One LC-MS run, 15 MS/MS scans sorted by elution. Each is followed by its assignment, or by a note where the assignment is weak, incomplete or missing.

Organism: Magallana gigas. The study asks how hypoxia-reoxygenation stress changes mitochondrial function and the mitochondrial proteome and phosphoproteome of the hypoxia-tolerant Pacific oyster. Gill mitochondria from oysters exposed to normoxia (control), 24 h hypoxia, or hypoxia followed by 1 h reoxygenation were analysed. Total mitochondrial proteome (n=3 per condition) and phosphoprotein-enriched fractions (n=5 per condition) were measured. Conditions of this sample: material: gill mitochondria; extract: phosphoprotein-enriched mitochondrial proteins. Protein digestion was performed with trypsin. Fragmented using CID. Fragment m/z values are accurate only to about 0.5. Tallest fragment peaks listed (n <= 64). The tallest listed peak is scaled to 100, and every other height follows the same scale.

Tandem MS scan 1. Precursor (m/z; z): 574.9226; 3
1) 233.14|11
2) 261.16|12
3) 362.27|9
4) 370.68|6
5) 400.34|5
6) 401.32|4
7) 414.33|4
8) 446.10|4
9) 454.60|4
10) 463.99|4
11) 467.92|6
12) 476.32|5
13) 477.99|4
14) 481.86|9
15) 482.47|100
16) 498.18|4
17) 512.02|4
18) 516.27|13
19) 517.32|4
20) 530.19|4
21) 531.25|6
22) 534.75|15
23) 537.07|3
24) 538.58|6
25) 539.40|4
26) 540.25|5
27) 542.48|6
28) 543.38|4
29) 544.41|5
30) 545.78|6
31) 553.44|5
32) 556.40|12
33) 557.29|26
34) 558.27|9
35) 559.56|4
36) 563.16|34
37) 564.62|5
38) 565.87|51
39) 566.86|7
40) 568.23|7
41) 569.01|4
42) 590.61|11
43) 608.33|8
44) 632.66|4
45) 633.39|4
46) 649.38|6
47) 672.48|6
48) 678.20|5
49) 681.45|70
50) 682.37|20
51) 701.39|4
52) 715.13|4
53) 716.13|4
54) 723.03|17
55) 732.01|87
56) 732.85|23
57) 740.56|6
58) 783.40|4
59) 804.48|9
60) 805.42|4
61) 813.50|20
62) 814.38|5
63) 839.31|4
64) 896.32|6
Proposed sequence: PYTPSSGHGGPSC[Carbamidomethyl]YQK
Probability correct: 99%
Not ruled out: none in contention
PTMs: carbamidomethylation on C13; Molecular formula: C74H107N21O25S; Species: Magallana gigas; Neutral mass: 1721.746 Da
Fragment matches:
839.31,y7+
896.32,y8+
545.78,y10++
681.45,y13++
732.01,y14++
813.50,y15++
261.16,b2+
362.27,b3+
414.33,b8++
563.16,b12++
723.03,y14-H2O++
804.48,y15-H2O++
233.14,a2+

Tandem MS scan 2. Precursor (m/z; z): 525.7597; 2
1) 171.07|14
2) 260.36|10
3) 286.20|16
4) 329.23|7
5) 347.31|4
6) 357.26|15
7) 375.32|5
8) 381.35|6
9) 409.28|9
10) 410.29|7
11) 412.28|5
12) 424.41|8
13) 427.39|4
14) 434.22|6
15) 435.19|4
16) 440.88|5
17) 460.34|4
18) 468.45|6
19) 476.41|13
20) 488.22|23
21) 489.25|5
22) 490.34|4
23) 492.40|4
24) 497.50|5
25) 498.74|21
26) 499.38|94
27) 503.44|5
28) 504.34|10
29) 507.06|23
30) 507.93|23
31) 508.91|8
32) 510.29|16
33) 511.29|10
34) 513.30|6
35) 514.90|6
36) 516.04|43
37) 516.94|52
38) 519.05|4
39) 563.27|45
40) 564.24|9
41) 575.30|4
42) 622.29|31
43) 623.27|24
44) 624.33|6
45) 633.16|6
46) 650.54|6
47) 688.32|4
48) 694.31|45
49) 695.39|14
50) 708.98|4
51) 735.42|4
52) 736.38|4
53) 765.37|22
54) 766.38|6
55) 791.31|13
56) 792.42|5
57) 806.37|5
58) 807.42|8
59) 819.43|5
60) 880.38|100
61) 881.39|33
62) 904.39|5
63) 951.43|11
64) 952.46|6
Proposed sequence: VADAMSTDLK
Probability correct: 99%
Not ruled out: none in contention
PTMs: none; Molecular formula: C43H75N11O17S; Neutral mass: 1049.505 Da
Fragment matches:
260.36,y2+
375.32,y3+
563.27,y5+
694.31,y6+
765.37,y7+
880.38,y8+
440.88,y8++
951.43,y9+
171.07,b2+
286.20,b3+
357.26,b4+
488.22,b5+
575.30,b6+
791.31,b8+
904.39,b9+
329.23,a4+
476.41,y4+ or y9++
516.94,p-H2O++
489.25,b5+ iso1
564.24,y5+ iso1
695.39,y6+ iso1
766.38,y7+ iso1
792.42,b8+ iso1
881.39,y8+ iso1
952.46,y9+ iso1

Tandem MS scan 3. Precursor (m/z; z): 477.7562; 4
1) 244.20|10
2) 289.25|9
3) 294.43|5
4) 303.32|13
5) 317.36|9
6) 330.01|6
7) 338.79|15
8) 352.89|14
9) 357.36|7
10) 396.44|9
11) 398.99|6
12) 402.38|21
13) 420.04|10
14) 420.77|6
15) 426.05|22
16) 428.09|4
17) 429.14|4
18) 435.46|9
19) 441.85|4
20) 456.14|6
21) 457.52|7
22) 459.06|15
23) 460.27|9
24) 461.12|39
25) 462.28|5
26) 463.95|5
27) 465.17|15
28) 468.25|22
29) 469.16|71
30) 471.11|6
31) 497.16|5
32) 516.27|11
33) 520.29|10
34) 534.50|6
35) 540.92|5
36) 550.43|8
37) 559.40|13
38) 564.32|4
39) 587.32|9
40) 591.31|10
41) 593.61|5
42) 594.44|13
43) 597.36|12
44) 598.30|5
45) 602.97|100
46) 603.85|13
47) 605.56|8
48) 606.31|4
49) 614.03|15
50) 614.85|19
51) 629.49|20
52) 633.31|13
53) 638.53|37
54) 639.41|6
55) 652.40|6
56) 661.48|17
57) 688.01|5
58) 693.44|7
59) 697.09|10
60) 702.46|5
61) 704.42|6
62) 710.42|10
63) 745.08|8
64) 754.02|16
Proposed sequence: YKVEIASGKESEANLAAK
Probability correct: 99%
Not ruled out: none in contention
PTMs: none; Molecular formula: C83H138N22O29; Neutral mass: 1906.996 Da
Fragment matches:
289.25,y3+
516.27,y5+
587.32,y6+
559.40,y11++
602.97,y12++
638.53,y13++
520.29,b4+
633.31,b5+
317.36,b5++
704.42,b6+
352.89,b6++
661.48,b12++
697.09,b13++
754.02,b14++
396.44,b7++ or y12-H2O+++

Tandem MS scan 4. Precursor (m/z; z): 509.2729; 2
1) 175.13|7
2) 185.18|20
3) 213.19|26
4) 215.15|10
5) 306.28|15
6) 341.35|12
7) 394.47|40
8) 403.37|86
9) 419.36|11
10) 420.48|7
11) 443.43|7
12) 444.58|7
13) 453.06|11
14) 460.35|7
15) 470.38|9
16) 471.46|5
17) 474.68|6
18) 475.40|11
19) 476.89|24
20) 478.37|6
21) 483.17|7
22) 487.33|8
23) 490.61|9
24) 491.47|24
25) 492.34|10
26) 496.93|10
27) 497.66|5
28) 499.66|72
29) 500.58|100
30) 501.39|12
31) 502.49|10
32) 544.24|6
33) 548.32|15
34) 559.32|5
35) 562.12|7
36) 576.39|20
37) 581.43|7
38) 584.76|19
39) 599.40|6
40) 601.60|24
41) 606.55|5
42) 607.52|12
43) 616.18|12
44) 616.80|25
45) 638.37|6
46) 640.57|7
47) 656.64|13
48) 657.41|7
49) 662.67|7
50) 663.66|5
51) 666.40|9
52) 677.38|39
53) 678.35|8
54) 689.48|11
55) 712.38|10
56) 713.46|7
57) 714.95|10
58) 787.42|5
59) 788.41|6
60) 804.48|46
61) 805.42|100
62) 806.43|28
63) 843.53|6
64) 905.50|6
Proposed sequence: LVQEELMR
Probability correct: 99%
Not ruled out: none in contention
PTMs: none; Molecular formula: C43H76N12O14S; Neutral mass: 1016.531 Da
Fragment matches:
175.13,y1+
306.28,y2+
419.36,y3+
548.32,y4+
677.38,y5+
805.42,y6+
403.37,y6++
453.06,y7++
213.19,b2+
341.35,b3+
470.38,b4+
599.40,b5+
712.38,b6+
843.53,b7+
787.42,y6-H2O+
788.41,y6-NH3+
394.47,y6-H2O++
581.43,b5-H2O+
185.18,a2+
500.58,p-H2O++
678.35,y5+ iso1
806.43,y6+ iso1

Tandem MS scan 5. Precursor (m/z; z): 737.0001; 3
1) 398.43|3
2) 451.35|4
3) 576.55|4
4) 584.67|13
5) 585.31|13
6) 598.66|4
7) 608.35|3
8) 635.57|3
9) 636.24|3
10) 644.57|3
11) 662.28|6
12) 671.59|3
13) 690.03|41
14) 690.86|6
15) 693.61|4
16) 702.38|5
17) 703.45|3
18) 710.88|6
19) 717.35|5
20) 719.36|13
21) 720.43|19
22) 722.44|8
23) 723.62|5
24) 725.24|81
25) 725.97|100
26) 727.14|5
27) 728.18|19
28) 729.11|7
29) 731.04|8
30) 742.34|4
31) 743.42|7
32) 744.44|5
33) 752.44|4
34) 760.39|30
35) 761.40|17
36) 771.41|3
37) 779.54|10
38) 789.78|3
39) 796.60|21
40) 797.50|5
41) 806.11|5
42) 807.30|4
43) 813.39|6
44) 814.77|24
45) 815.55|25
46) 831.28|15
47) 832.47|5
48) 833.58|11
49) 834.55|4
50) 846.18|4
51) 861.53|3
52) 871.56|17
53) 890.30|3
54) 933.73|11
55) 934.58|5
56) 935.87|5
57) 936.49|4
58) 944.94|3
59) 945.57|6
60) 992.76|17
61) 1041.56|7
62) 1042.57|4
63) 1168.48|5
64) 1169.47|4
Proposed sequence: NTESSVAAAPLPEGYNDGC[Carbamidomethyl]TR
Probability correct: 90%
Not ruled out: none in contention
PTMs: carbamidomethylation on C19; Molecular formula: C90H141N27O36S; Species: Magallana gigas; Neutral mass: 2207.978 Da
Fragment matches:
608.35,y5+
722.44,y6+
1168.48,y10+
584.67,y10++
690.03,y12++
725.24,y13++
796.60,y15++
760.39,b8+
831.28,b9+
1041.56,b11+
742.34,b8-H2O+
813.39,b9-H2O+
731.04,p-H2O+++
723.62,y6+ iso1
761.40,b8+ iso1
832.47,b9+ iso1
1042.57,b11+ iso1
1169.47,y10+ iso1

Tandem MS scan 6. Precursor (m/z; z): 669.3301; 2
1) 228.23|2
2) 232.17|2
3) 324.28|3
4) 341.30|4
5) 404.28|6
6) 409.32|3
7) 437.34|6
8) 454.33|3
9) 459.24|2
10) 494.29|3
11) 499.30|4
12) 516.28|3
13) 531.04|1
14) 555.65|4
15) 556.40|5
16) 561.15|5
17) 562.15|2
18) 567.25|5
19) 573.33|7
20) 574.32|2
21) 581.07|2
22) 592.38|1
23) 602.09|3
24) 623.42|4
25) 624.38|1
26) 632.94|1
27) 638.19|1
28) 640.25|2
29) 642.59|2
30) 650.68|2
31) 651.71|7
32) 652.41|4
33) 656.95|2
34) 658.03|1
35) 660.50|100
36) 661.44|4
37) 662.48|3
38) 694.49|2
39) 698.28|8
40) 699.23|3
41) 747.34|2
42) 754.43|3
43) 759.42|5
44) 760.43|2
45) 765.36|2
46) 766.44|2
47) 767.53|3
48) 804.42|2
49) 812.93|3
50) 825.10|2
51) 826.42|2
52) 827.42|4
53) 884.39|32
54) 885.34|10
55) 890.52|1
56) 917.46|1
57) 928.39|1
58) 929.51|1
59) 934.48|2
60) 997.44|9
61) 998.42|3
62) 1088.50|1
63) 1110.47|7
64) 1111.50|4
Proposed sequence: QVLIGEMYGDGR
Probability correct: 99%
Not ruled out: none in contention
PTMs: none; Molecular formula: C57H92N16O19S; Species: Magallana gigas; Neutral mass: 1336.646 Da
Fragment matches:
232.17,y2+
404.28,y4+
567.25,y5+
698.28,y6+
827.42,y7+
884.39,y8+
997.44,y9+
499.30,y9++
1110.47,y10+
228.23,b2+
341.30,b3+
454.33,b4+
934.48,b8+
324.28,b3-NH3+
437.34,b4-NH3+
494.29,b5-NH3+
623.42,b6-NH3+
754.43,b7-NH3+
660.50,p-H2O++
624.38,b6-NH3+ iso1
699.23,y6+ iso1
885.34,y8+ iso1
998.42,y9+ iso1
1111.50,y10+ iso1

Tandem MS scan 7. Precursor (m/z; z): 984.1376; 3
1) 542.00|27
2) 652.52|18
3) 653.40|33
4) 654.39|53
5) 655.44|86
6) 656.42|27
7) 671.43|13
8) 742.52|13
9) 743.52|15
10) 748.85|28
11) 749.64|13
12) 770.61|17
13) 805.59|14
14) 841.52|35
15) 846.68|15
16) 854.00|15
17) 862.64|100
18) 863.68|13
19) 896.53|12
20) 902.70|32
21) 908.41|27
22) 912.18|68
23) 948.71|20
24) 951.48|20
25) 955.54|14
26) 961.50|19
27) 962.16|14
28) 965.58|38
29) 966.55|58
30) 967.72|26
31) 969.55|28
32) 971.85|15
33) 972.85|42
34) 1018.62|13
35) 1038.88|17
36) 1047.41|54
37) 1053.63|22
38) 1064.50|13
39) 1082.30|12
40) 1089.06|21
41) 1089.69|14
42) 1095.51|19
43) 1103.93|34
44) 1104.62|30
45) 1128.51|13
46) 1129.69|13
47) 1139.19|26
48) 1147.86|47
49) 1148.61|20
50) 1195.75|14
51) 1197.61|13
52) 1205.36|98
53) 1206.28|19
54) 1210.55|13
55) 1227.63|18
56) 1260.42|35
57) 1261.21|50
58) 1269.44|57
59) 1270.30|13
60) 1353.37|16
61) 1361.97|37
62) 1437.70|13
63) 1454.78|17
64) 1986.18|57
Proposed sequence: KGENVELQAMPLRTVGTSELVSGGC[Carbamidomethyl]TC[Carbamidomethyl]G
Probability correct: 80%
Not ruled out: none in contention
Neutral mass: 2949.391 Da
Fragment matches:
1147.86,y22++
770.61,b7+
969.55,b9+
1197.61,b11+
862.64,b16++
951.48,b9-H2O+
1227.63,y12+ or b24++

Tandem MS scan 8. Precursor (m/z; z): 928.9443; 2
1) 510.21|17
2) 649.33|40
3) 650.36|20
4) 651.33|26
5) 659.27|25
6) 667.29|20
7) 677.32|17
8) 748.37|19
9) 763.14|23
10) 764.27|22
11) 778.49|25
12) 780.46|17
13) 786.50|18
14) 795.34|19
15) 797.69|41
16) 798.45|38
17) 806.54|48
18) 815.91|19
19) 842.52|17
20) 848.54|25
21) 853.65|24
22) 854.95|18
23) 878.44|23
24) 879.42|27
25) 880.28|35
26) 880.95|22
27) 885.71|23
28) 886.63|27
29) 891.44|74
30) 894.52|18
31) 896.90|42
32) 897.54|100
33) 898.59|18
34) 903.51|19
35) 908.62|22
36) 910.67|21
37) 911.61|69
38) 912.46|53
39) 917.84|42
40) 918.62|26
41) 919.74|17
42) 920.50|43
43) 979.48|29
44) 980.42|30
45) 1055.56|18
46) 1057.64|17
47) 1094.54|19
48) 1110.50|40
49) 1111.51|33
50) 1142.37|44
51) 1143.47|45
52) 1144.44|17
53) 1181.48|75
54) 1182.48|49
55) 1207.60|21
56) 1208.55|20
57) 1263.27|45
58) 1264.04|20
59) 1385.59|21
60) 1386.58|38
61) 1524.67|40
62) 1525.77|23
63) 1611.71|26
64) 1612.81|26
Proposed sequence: VADSVGWSFLQNEYNK
Probability correct: 99%
Not ruled out: none in contention
PTMs: none; Molecular formula: C84H121N21O27; Neutral mass: 1855.874 Da
Fragment matches:
667.29,y5+
795.34,y6+
908.62,y7+
1055.56,y8+
1142.37,y9+
1385.59,y11+
786.50,y13++
879.42,y15++

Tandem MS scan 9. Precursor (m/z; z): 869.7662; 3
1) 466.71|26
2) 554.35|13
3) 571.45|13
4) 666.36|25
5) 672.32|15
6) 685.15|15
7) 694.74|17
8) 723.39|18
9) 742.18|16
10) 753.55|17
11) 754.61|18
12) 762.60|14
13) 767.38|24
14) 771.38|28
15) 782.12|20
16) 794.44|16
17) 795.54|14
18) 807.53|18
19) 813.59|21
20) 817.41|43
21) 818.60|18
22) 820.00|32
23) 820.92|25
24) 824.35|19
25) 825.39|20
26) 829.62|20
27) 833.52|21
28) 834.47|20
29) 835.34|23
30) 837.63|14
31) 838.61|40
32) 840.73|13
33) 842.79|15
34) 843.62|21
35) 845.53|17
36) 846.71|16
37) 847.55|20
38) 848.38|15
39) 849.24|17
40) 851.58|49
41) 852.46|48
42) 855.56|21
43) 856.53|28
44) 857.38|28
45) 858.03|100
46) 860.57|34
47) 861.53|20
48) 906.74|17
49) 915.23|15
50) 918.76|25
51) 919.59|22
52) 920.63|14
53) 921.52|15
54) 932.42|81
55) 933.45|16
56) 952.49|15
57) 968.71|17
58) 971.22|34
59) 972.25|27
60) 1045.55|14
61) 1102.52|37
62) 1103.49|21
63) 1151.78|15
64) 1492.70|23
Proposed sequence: VQDTEVVFNSSSLVGLPNEAVC[Carbamidomethyl]SR
Probability correct: 90%
Not ruled out: none in contention
PTMs: carbamidomethylation on C22; Molecular formula: C110H179N31O40S; Neutral mass: 2606.277 Da
Fragment matches:
835.34,y7+
932.42,y8+
466.71,y8++
1045.55,y9+
1102.52,y10+
845.53,y16++
968.71,y18++
672.32,b6+
771.38,b7+
753.55,b14++
782.12,b15++
838.61,b16++
829.62,b16-H2O++
933.45,y8+ iso1
1103.49,y10+ iso1

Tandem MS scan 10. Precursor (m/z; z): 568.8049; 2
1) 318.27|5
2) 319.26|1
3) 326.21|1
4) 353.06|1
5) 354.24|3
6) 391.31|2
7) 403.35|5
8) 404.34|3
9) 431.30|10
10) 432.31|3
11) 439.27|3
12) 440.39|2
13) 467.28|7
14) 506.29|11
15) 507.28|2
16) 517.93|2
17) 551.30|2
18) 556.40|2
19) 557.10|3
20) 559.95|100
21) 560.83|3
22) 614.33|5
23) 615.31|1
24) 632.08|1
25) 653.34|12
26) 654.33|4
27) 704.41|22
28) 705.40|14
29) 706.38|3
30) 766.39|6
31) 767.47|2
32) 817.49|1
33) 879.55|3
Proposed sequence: QEILFDLMK
Probability correct: 99%
Not ruled out: none in contention
PTMs: none; Molecular formula: C52H85N11O15S; Neutral mass: 1135.595 Da
Fragment matches:
506.29,y4+
653.34,y5+
766.39,y6+
879.55,y7+
431.30,y7-H2O++
354.24,b3-NH3+
467.28,b4-NH3+
614.33,b5-NH3+
559.95,p-H2O++
507.28,y4+ iso1
615.31,b5-NH3+ iso1
654.33,y5+ iso1
767.47,y6+ iso1

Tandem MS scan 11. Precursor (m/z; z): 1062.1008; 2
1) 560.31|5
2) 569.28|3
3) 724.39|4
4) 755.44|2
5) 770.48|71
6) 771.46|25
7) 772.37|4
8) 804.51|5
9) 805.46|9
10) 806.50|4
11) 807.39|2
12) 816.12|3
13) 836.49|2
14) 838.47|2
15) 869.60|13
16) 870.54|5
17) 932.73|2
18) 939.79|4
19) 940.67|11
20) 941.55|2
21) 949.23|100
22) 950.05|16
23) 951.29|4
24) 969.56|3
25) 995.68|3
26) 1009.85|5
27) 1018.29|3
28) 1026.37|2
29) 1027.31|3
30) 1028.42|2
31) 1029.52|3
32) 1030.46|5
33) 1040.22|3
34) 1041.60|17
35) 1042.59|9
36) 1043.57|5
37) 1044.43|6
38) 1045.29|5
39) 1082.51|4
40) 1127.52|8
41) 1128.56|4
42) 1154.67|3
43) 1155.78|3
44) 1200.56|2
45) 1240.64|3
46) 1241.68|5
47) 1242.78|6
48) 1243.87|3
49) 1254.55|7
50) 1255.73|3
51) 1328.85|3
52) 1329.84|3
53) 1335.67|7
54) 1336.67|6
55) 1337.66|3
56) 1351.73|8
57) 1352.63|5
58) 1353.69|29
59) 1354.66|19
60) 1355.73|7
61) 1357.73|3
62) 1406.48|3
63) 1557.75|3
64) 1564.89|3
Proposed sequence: IIPELNDSSITAVPISVGGIK
Probability correct: 99%
Not ruled out: none in contention
PTMs: none; Molecular formula: C95H163N23O31; Species: Magallana gigas; Neutral mass: 2122.187 Da
Fragment matches:
560.31,y6+
770.48,y8+
869.60,y9+
940.67,y10+
1041.60,y11+
1154.67,y12+
1241.68,y13+
1328.85,y14+
1557.75,y16+
949.23,y19++
969.56,b9+
1082.51,b10+
1254.55,b12+
1353.69,b13+
1335.67,b13-H2O+
771.46,y8+ iso1
870.54,y9+ iso1
1042.59,y11+ iso1
1155.78,y12+ iso1
1255.73,b12+ iso1
1329.84,y14+ iso1
1354.66,b13+ iso1

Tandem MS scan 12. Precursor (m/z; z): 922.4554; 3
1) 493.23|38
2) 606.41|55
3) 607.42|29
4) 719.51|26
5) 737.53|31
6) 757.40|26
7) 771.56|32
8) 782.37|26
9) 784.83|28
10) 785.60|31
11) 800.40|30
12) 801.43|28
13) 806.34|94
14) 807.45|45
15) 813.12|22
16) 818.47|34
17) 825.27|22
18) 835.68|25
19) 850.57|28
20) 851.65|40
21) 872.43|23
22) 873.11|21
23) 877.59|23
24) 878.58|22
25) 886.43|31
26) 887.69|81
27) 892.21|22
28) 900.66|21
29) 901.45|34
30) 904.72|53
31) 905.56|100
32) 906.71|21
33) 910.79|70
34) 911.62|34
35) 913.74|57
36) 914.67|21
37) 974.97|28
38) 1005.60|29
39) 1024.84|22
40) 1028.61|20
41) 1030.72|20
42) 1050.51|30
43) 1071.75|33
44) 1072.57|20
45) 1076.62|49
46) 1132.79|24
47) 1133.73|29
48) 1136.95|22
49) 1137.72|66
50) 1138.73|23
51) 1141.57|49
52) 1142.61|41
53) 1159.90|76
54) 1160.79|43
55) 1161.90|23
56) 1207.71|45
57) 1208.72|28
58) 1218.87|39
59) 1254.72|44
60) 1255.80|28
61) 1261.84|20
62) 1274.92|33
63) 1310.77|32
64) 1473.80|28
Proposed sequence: TGNDLESTPIIIADTSSDESLLQM[Oxidation]AK
Probability correct: 90%
Not ruled out: none in contention
PTMs: oxidation on M24; Molecular formula: C115H193N29O47S; Neutral mass: 2764.344 Da
Fragment matches:
493.23,y4+
606.41,y5+
719.51,y6+
806.34,y7+
1050.51,y9+
1137.72,y10+
813.12,y15++
974.97,y18++
818.47,b8+
1028.61,b10+
1141.57,b11+
1254.72,b12+
771.56,b15++
1136.95,b22++
1274.92,b24++
800.40,b8-H2O+
1071.75,b21-H2O++
607.42,y5+ iso1
807.45,y7+ iso1
1138.73,y10+ iso1
1142.61,b11+ iso1
1255.80,b12+ iso1

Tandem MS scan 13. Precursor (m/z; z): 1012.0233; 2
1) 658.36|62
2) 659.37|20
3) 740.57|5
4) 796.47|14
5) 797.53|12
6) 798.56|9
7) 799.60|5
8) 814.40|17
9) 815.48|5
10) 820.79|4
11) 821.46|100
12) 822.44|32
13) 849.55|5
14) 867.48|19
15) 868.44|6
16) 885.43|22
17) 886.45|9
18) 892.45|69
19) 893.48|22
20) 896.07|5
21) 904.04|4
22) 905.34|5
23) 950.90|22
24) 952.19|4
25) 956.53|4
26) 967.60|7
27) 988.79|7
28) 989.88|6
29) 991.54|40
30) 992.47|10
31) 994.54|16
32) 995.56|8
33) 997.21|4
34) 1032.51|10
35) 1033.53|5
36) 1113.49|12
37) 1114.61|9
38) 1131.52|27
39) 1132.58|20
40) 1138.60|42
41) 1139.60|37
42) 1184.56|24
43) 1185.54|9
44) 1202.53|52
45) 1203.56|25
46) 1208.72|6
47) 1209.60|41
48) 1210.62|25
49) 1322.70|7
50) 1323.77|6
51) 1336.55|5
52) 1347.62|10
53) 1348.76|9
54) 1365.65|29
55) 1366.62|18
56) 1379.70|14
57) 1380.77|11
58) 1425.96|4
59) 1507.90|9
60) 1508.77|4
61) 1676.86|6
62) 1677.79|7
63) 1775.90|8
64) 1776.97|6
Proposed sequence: DVATEGAGLAFVAYPDVVTK
Probability correct: 99%
Not ruled out: none in contention
PTMs: none; Molecular formula: C92H143N21O30; Neutral mass: 2022.032 Da
Fragment matches:
658.36,y6+
821.46,y7+
892.45,y8+
991.54,y9+
1138.60,y10+
1209.60,y11+
1322.70,y12+
1379.70,y13+
1507.90,y15+
814.40,b9+
885.43,b10+
1032.51,b11+
1131.52,b12+
1202.53,b13+
1365.65,b14+
1676.86,b17+
1775.90,b18+
896.07,y18-H2O++
796.47,b9-H2O+
867.48,b10-H2O+
1113.49,b12-H2O+
1184.56,b13-H2O+
1347.62,b14-H2O+
659.37,y6+ iso1
815.48,b9+ iso1
822.44,y7+ iso1
868.44,b10-H2O+ iso1
886.45,b10+ iso1
893.48,y8+ iso1
992.47,y9+ iso1
1033.53,b11+ iso1
1114.61,b12-H2O+ iso1
1132.58,b12+ iso1
1139.60,y10+ iso1
1185.54,b13-H2O+ iso1
1203.56,b13+ iso1
1210.62,y11+ iso1
1323.77,y12+ iso1
1348.76,b14-H2O+ iso1
1366.62,b14+ iso1
1380.77,y13+ iso1
1508.77,y15+ iso1
1776.97,b18+ iso1

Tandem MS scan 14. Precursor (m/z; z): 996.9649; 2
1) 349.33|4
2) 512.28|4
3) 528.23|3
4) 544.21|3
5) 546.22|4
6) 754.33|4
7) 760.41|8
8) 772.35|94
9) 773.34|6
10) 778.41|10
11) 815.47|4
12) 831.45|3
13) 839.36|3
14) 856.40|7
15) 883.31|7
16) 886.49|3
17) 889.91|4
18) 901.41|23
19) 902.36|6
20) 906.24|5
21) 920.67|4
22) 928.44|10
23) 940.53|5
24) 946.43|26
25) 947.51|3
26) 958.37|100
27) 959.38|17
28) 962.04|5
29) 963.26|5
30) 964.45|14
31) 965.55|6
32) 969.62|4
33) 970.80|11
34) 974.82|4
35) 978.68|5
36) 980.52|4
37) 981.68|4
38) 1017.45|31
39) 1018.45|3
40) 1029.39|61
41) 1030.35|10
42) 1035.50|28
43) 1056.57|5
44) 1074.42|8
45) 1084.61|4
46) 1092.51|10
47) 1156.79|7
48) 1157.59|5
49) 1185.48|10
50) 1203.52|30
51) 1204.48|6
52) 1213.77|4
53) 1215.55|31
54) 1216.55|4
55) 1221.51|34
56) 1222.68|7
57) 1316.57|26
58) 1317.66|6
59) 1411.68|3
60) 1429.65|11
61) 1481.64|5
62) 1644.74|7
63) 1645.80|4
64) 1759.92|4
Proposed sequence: DVTTFLTWAGEPYYDSK
Probability correct: 99%
Not ruled out: none in contention
PTMs: none; Molecular formula: C93H129N19O30; Neutral mass: 1991.915 Da
Fragment matches:
349.33,y3+
512.28,y4+
772.35,y6+
901.41,y7+
958.37,y8+
1029.39,y9+
1215.55,y10+
1316.57,y11+
1429.65,y12+
839.36,y14++
889.91,y15++
778.41,b7+
964.45,b8+
1035.50,b9+
1092.51,b10+
1221.51,b11+
1481.64,b13+
1644.74,b14+
1759.92,b15+
754.33,y6-H2O+
883.31,y7-H2O+
940.53,y8-H2O+
1411.68,y12-H2O+
546.22,b5-H2O+
760.41,b7-H2O+
946.43,b8-H2O+
1017.45,b9-H2O+
1074.42,b10-H2O+
1203.52,b11-H2O+
773.34,y6+ iso1
902.36,y7+ iso1
947.51,b8-H2O+ iso1
959.38,y8+ iso1
965.55,b8+ iso1
1018.45,b9-H2O+ iso1
1030.35,y9+ iso1
1204.48,b11-H2O+ iso1
1216.55,y10+ iso1
1222.68,b11+ iso1
1317.66,y11+ iso1
1645.80,b14+ iso1

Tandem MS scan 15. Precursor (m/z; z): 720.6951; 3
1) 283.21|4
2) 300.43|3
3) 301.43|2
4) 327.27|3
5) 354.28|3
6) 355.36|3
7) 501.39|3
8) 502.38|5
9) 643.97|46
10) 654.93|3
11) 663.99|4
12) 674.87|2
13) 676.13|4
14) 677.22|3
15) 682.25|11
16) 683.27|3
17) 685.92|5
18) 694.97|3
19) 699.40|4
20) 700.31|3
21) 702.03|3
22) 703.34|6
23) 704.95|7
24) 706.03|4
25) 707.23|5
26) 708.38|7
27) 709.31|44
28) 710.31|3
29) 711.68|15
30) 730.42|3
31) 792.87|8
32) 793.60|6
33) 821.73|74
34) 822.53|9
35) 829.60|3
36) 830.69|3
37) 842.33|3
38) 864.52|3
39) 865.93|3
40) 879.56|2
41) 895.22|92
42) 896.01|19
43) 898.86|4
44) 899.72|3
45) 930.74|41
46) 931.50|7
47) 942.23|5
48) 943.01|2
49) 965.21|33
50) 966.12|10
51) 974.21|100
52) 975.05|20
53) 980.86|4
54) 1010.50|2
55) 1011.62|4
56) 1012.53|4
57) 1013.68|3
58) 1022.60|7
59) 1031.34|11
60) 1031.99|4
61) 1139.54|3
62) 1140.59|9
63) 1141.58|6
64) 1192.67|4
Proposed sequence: VNSAFGYASSALYVLDHFAK
Probability correct: 99%
Not ruled out: none in contention
PTMs: none; Molecular formula: C101H146N24O29; Neutral mass: 2159.063 Da
Fragment matches:
730.42,y6+
829.60,y7+
711.68,y13++
792.87,y14++
821.73,y15++
895.22,y16++
930.74,y17++
974.21,y18++
1031.34,y19++
965.21,y18-H2O++
283.21,b3-H2O+
1140.59,a12+